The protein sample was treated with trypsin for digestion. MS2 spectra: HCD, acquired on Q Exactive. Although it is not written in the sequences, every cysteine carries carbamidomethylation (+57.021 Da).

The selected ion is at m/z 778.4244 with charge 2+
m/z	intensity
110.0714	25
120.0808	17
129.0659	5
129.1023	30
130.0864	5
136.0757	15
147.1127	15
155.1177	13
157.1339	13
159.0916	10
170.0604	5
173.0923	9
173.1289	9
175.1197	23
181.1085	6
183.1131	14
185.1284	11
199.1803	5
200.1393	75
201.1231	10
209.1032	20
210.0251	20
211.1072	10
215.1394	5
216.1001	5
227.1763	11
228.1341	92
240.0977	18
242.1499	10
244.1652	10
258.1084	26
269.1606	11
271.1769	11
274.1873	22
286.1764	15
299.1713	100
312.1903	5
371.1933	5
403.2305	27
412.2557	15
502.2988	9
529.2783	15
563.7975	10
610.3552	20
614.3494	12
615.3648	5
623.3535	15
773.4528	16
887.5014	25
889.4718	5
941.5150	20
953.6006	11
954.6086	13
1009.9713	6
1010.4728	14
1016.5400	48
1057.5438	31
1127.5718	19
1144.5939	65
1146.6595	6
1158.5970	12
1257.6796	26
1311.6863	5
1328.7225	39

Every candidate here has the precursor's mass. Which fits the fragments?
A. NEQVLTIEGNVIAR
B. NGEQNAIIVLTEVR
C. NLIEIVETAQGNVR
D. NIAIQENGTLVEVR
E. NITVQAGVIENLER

Candidate D. The number of matched b and y ions is 1 for A, 3 for B, 4 for C, 13 for D and 4 for E.

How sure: 99%
Assigned peaks: 175.1197 = y1 +R; 274.1873 = y2 +V; 403.2305 = y3 +E; 502.2988 = y4 +V; 773.4528 = y7 +GTL; 887.5014 = y8 +N; 1016.5400 = y9 +E; 1144.5939 = y10 +Q; 1257.6796 = y11 +I; 1328.7225 = y12 +A; 228.1341 = b2 +NI; 299.1713 = b3 +A; 412.2557 = b4 +I; 1127.5718 = y10-NH3; 563.7975 = y10-H2O++; 1311.6863 = y12-NH3; 211.1072 = b2-NH3; 200.1393 = a2; 271.1769 = a3; 157.1339 = int(IA-CO); 185.1284 = int(IA); 215.1394 = int(TL); 240.0977 = int(QE-H2O); 242.1499 = int(IQ); 258.1084 = int(QE); 371.1933 = int(IQE)